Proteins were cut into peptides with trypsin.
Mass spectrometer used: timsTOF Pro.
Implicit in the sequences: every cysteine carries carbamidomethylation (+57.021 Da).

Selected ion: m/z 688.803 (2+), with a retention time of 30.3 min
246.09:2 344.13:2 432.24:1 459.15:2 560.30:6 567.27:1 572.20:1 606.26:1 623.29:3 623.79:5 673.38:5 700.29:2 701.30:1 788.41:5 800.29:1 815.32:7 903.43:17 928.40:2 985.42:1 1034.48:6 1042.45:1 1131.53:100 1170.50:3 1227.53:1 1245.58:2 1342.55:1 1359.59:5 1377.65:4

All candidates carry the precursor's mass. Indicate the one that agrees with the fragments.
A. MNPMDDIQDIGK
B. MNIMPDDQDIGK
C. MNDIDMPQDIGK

Answer: A, MNPMDDIQDIGK.

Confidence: 0.99
Fragment ions:
1131.53,y10
903.43,y8
560.30,y5
1034.48,y9
788.41,y7
673.38,y6
623.29,y11²⁺
700.29,int(PMDDIQ)
246.09,b2
344.13,int(PMD)
459.15,int(PMDD)
1245.58,y11
432.24,y4
800.29,b7-NH3